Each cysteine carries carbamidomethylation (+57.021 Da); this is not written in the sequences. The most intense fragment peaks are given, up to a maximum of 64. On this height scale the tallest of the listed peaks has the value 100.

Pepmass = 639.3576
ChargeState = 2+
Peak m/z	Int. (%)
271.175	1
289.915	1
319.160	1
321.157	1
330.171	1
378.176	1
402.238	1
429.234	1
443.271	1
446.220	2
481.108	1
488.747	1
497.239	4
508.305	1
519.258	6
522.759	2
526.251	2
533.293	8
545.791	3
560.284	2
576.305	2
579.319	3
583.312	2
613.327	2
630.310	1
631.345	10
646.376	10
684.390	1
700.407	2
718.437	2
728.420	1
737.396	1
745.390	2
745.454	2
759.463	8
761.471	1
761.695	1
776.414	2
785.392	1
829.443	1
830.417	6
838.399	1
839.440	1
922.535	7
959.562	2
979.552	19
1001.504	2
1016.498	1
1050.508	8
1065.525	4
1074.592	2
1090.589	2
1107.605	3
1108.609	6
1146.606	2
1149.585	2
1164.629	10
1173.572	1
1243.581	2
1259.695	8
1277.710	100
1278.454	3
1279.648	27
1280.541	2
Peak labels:
p	1277.710
y8	979.552
y5	646.376
y10	1164.629
y6	759.463
y4	533.293
y7	922.535
b5	519.258
y9	1107.605
y9-NH3++	545.791
y10-H2O	1146.606
b9	1074.592
y9-NH3	1090.589
b8	959.562
y3	319.160
a3	271.175
ID: IGQGYLIK(+86.04)DGK
Assignment confidence: fairly high
Mods: hydroxyisobutyrylation on K8
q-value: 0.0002
Protein's organism: Mus musculus
Measured neutral mass: 1276.701 Da
Residues the ladder does not order: G10-K11

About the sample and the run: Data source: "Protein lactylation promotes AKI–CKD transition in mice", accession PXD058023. Organism of origin: Mus musculus. Recorded for this sample: material: kidney. Protease used: trypsin. Which instrument? timsTOF Pro. Charge deconvolution was applied to those fragments whose charge was readable.